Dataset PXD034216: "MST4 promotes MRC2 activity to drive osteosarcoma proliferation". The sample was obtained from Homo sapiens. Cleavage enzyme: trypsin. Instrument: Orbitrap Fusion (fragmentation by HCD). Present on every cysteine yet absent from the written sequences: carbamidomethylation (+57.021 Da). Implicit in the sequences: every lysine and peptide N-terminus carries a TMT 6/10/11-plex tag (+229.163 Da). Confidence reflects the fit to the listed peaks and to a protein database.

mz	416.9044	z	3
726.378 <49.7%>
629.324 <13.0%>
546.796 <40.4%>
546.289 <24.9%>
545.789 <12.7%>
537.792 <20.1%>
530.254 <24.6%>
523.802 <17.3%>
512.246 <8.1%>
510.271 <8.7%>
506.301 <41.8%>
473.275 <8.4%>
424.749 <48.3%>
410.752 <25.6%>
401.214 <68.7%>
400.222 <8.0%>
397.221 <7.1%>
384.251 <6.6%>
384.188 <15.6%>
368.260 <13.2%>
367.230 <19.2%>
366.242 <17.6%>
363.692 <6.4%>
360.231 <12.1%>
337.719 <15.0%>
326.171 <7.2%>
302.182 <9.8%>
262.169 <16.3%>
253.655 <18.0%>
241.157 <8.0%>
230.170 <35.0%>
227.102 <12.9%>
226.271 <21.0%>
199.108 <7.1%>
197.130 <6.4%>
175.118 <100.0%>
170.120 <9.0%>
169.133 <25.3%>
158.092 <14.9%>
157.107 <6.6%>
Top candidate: HRPVEPER
How sure: 99%
Elemental formula: C51[13C]4H90N17[15N]O15 | Calculated monoisotopic mass: 1247.6938 Da | Precursor error: -1.9 ppm | Backbone bonds with an ion: 7 of 7 | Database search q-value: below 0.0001 | From protein: Large ribosomal subunit protein bL19m (MRPL19, P49406) | Position in protein: 66-73
Peak identities: y1-H2O (157.107), y1-NH3 (158.092), y1 (175.118), int(EP-CO) (199.108), int(EP) (227.102), whole tag (230.170), b2-NH3^2 (253.655), b2^2 (262.169), b3-NH3^2 (302.182), int(PVE) (326.171), b4^2 (360.231), y6^2 (363.692), b1 (367.230), y3-NH3 (384.188), y3 (401.214), b5^2 (424.749), b6^2 (473.275), b2-NH3 (506.301), y4-H2O (512.246), y4 (530.254), b7^2 (537.792), y5 (629.324), y6 (726.378)